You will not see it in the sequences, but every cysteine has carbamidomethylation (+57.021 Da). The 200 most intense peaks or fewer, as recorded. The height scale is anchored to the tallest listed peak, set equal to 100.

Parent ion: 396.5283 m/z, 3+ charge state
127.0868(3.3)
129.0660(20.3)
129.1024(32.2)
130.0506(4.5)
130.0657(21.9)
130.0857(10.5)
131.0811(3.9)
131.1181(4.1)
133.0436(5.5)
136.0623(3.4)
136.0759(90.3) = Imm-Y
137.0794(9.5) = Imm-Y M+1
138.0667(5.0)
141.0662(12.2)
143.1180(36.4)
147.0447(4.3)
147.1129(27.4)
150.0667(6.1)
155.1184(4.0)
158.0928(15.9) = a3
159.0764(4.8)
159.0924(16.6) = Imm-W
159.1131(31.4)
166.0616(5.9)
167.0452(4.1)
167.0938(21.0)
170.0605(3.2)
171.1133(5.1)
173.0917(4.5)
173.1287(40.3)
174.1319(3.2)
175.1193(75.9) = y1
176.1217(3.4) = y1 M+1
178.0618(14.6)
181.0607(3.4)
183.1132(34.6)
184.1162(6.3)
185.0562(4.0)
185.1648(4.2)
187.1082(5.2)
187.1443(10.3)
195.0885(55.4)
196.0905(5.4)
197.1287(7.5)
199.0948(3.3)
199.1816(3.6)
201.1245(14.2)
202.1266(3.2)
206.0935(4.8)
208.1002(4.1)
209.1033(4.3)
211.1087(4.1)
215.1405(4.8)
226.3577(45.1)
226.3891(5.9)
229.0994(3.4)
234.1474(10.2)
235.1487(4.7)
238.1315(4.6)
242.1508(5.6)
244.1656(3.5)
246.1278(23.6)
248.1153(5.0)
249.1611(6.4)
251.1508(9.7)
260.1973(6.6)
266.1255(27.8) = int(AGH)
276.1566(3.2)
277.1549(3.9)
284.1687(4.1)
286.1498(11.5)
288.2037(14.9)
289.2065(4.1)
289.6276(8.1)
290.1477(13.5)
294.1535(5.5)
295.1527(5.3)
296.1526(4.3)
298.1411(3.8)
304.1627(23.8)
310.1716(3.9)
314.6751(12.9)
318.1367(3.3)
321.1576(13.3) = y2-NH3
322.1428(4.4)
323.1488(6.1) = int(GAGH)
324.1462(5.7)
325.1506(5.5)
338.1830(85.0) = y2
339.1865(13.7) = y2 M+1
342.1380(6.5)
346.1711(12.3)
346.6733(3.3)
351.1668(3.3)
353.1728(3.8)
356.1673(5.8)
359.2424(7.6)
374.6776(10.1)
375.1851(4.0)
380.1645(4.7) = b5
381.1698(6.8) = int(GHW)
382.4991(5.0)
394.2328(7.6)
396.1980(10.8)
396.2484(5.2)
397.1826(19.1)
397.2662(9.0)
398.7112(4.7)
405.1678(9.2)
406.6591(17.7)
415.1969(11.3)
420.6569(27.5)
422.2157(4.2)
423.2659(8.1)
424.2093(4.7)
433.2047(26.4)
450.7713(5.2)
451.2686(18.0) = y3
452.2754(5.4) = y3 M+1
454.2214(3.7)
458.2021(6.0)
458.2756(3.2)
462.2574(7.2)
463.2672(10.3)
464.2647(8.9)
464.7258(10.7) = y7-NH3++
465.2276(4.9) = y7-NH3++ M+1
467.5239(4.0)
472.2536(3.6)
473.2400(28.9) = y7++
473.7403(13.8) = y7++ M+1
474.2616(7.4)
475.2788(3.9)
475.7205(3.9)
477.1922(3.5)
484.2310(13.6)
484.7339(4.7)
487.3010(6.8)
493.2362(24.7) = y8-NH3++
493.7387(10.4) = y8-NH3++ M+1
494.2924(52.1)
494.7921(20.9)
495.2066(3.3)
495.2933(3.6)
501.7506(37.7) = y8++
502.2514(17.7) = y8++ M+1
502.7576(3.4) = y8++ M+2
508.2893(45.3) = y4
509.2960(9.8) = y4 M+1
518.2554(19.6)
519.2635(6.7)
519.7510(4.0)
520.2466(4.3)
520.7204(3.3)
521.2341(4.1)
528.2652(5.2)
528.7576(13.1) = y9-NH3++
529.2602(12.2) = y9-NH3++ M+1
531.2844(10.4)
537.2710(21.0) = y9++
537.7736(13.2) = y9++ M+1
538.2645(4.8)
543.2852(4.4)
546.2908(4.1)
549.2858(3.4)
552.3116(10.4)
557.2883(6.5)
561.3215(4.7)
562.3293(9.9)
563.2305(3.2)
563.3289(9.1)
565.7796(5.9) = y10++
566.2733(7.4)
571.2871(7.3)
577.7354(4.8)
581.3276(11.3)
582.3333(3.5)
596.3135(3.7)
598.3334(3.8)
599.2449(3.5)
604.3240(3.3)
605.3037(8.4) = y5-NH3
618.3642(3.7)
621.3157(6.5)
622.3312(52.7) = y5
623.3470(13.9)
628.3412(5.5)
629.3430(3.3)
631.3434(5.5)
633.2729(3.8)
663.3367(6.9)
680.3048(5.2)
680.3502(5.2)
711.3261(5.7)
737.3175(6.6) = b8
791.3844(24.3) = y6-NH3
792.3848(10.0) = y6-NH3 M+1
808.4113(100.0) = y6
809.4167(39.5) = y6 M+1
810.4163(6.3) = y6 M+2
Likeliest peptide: GGAGHWNGLYR [99%]
Modifications: none | Monoisotopic mass: 1186.5632 Da | Bond coverage: 10 of 10 | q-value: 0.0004 | From protein: Inositol 1,4,5-trisphosphate-gated calcium channel ITPR3 (ITPR3, Q14573) | Protein's organism: Homo sapiens | Precursor neutral mass: 1186.563 Da | Residues the ladder does not order: none

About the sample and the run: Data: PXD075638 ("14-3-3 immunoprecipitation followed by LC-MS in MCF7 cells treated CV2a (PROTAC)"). The sample was sourced from Homo sapiens. Experimental condition: strain: MCF7; material: cells; extract: pan-14-3-3 immunoprecipitation. The peptides come from proteins digested with trypsin. For these measurements the instrument was Orbitrap Exploris 480 and fragmentation was done by HCD.